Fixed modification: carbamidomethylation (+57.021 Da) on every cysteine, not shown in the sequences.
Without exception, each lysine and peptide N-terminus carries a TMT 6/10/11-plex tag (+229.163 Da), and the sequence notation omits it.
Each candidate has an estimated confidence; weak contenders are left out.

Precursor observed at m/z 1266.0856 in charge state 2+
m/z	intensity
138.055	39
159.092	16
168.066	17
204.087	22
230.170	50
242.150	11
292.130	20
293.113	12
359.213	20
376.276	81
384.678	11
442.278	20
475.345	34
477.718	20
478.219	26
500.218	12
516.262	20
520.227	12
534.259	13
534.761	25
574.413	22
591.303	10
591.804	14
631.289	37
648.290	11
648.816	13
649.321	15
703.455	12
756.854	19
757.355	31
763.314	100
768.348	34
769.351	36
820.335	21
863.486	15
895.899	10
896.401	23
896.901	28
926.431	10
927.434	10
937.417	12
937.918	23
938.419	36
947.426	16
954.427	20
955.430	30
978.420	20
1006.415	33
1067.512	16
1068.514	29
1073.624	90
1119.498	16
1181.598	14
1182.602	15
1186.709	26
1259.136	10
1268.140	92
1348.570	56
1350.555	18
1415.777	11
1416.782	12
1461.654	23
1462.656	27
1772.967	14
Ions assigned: b3 = 516.262, b4 = 631.289, b5 = 768.348, b6 = 954.427, b7 = 1067.512, y2-18 = 292.130, y2-17 = 293.113, a6 = 926.431, imm W = 159.092, whole tag = 230.170, a6 M+1 = 927.434
Possible peptides:
1. GNDDHWIIDTDYDTFALQY, probability 0.85
Monoisotopic mass: 2530.1491 Da | Error: +3.0 ppm | Share of listed intensity explained: 15% | Backbone bonds with an ion: 5 of 18 | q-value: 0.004 | Protein: Retinol-binding protein 4 (Rbp4, Q00724) | Termini: one end was not made by the enzyme | Order not fixed by the main ion series: G1-D3, I8-Y19

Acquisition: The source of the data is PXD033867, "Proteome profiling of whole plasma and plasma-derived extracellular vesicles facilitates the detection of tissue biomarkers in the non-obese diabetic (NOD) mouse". In terms of species, the sample is from Mus musculus. Sample conditions: strain: NOD; fraction: HiRIEF fraction 01. Proteolysis: trypsin. The peptide ions were fragmented by HCD; the mass spectrometer was Q Exactive HF.